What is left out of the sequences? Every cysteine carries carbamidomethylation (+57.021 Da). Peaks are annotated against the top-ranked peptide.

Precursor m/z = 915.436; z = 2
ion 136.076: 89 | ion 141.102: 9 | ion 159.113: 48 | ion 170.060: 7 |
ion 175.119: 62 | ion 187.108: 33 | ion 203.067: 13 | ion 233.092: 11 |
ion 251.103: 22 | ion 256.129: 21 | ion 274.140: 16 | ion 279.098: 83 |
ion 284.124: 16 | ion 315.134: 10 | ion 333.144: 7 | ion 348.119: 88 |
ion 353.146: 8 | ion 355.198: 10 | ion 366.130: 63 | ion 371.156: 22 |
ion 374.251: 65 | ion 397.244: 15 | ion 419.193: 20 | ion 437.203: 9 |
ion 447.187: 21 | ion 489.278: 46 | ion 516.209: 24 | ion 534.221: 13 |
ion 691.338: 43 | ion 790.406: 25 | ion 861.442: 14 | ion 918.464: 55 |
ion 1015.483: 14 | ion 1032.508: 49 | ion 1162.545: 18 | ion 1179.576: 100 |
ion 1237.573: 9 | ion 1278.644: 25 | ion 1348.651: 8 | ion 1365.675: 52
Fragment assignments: 175.12 y1 +R, 374.25 y3 +AK, 489.28 y4 +D, 691.34 y6 +SD, 790.41 y7 +V, 861.44 y8 +A, 918.46 y9 +G, 1032.51 y10 +N, 1179.58 y11 +F, 1278.64 y12 +V, 1365.68 y13 +S, 279.10 b2 +YD, 366.13 b3 +S, 1015.48 y10-NH3, 1162.55 y11-NH3, 1348.65 y13-NH3, 348.12 b3-H2O, 447.19 b4-H2O, 534.22 b5-H2O, 251.10 a2, 159.11 internal SV-CO, 187.11 internal SV, 203.07 internal DS, 256.13 internal SVS-H2O, 274.14 internal SVS, 136.08 immonium Y
Possible identities:
* YDSVSVFNGAVSDDAKR 99%
Elemental formula: C78H120N22O29
Calculated monoisotopic mass: 1828.8592 Da
Matched intensity: 86%
Backbone bonds with an ion: 13 of 16
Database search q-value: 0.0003
From protein: Procollagen C-endopeptidase enhancer (PCOLCE, F6WZ69)
Measured neutral mass: 1828.857 Da
Residues the ladder does not order: Y1-D2, S12-D13, A15-K16

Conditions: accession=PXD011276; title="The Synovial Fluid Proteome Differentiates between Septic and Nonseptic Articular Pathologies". Origin (species): Equus caballus. Experimental condition: material: synovial fluid; health: healthy; collection: post mortem, abattoir; extract: ProteoMiner low-abundance protein enrichment, on-bead tryptic digest. Digestion was done with trypsin. The peptides were measured on Q Exactive.